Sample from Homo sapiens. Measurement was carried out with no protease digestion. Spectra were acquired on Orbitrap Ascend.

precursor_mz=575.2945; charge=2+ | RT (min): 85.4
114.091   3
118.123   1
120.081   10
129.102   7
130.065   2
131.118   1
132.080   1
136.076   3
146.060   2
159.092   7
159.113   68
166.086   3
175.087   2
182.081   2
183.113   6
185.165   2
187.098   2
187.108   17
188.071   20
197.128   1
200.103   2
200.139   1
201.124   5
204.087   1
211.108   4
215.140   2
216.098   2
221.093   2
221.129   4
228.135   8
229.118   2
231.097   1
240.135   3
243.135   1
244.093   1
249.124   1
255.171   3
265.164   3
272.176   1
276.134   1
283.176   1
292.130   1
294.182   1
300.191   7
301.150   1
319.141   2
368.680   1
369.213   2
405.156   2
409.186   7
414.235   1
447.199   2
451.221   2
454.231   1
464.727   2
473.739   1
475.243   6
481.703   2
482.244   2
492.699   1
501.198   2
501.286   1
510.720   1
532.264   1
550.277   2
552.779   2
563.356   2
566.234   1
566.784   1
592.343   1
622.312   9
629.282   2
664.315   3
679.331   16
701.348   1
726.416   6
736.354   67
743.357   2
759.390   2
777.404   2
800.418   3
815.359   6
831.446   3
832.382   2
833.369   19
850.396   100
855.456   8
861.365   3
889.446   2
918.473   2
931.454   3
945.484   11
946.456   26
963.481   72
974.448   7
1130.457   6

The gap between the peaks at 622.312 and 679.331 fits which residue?
The observed gap, 57.019, agrees with the residue mass of glycine (G), 57.021.

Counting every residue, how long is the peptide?
A total of 10 residues.

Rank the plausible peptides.
1. SVLNGGFRNW (confidence 99%)

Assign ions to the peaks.
850.396 → y7
963.481 → y8
159.113 → a2
736.354 → y6
946.456 → y8-NH3
833.369 → y7-NH3
187.108 → b2
679.331 → y5
945.484 → b9
120.081 → F immonium
622.312 → y4
228.135 → int LN
159.092 → W immonium
300.191 → b3
475.243 → y3
831.446 → b8
319.141 → y2
482.244 → y8(2+)
566.784 → prec-NH3(2+)
454.231 → b5-NH3
414.235 → b4
200.139 → int LN-CO
368.680 → y6(2+)

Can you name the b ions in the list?
b2, b3, b4, b8 and b9.

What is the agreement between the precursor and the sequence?
Calc. m/z 575.2936, error +1.5 ppm.

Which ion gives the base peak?
m/z 850.396: y7, the last 7 residues (NGGFRNW), charge 1+.